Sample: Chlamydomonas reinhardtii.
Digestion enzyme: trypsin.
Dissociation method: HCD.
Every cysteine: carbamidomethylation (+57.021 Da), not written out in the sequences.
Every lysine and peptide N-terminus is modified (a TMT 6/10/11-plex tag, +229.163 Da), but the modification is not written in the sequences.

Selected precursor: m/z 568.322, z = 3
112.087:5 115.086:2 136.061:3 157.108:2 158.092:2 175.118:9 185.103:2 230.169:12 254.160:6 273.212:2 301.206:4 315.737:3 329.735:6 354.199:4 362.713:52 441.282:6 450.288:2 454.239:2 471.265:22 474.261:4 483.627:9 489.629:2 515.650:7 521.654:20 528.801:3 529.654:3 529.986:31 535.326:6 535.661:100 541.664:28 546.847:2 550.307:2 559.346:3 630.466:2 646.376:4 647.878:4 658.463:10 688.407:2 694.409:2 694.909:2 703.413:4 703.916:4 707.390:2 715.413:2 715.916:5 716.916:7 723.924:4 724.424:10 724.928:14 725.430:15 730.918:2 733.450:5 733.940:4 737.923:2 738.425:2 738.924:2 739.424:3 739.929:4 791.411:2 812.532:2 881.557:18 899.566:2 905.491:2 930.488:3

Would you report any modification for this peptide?
Yep: phosphorylation on S5.

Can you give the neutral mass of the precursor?
By the relation M = (m/z − 1.00728) × 3, M is 1701.944 Da.

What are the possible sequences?
AKPGS[+79.9663]PRPAAGR
Confidence: very high, 99%

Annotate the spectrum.
535.661,prec-H3PO4^3
362.713,y(7)^2
471.265,y(5)
881.557,b(5)-H3PO4
230.169,cleaved tag
724.424,y(7)
658.463,b(2)
175.118,y(1)
254.160,internal PR
441.282,b(5)-H3PO4^2
329.735,b(2)^2
112.087,R-NH3 immonium
474.261,y(10)-H3PO4^2
354.199,y(7)-NH3^2
301.206,b(1)
630.466,a(2)
158.092,y(1)-NH3
812.532,b(4)
157.108,y(1)-H2O
454.239,y(5)-NH3
707.390,y(7)-NH3
273.212,a(1)
550.307,internal PRPAAG

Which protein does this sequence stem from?
TmcB/TmcC TPR repeats domain-containing protein (CHLRE_01g004157v5, A0A2K3E4W9), residues 1553 to 1564.

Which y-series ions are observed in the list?
y1, y5 and y7.